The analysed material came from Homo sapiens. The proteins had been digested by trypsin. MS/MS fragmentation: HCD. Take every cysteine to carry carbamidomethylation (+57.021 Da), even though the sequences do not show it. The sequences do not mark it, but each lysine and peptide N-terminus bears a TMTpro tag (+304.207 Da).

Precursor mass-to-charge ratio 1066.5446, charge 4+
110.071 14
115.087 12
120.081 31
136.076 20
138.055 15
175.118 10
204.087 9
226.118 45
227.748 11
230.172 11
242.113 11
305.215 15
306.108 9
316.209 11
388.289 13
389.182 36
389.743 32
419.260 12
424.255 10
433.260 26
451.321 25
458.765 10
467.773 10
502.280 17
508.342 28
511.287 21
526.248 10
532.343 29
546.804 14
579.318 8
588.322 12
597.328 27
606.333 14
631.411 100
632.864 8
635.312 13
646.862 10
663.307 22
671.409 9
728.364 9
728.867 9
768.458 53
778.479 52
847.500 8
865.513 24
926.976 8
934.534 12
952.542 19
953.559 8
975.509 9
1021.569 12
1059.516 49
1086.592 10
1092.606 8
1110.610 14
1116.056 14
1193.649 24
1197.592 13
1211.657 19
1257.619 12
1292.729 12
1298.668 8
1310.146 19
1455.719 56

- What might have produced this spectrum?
  NLVFSSSATVYGNPQYLPLDEAHPTGGCTNPYGK
Match confidence: high

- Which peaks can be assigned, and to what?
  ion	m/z
H immonium	110.071
F immonium	120.081
Y immonium	136.076
int PQ	226.118
intact tag	305.215
int PQY	389.182
b1	419.260
y1	451.321
y2	508.342
int PLDEA	526.248
b2	532.343
b3	631.411
int PLDEAH	663.307
y3	671.409
y11 2+	728.364
y11 2+ 13C	728.867
y4	768.458
b4	778.479
b5-H2O	847.500
b5	865.513
b6-H2O	934.534
b6	952.542
b7-H2O	1021.569
y17 2+	1059.516
b8-H2O	1092.606
b8	1110.610
y18 2+	1116.056
b9-H2O	1193.649
y19 2+	1197.592
b9	1211.657
y9	1257.619
b10-H2O	1292.729
y21 2+	1310.146
y11	1455.719

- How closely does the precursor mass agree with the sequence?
  The error is +5.9 ppm, given a calculated m/z of 1066.5383.

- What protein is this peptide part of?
  UDP-glucose 4-epimerase (GALE, Q14376), residues 126 to 159.

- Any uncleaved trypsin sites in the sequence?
  No, none.